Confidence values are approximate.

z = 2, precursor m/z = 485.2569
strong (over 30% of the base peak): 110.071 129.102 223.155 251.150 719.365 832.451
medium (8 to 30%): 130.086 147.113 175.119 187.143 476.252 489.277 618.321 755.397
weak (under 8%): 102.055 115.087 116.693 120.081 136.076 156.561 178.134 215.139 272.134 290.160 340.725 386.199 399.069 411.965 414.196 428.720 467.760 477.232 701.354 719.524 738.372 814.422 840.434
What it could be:
1) HLTESINR (0.99)
PTMs: none; Elemental formula: C40H68N14O14; Calculated monoisotopic mass: 968.5039 Da; Precursor mass error: -4.8 ppm; Bonds covered: 5 of 7; Observed mass: 968.499 Da
Peaks accounted for: 102.055 is immonium E | 110.071 is immonium H | 175.119 is y1 | 187.143 is internal LT-CO | 215.139 is internal LT | 223.155 is a2 | 251.150 is b2 | 272.134 is y2-NH3 | 476.252 is precursor-H2O^2 | 489.277 is y4 | 618.321 is y5 | 701.354 is y6-H2O | 719.365 is y6 | 832.451 is y7

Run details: The sample material stems from Cricetulus griseus. Sample details: strain: CHO-K1 (monoclonal antibody producing); material: cells; medium: SFM-II; treatment: temperature shift to 31 °C. The digest was prepared with trypsin. Which instrument and fragmentation? Orbitrap Eclipse and HCD.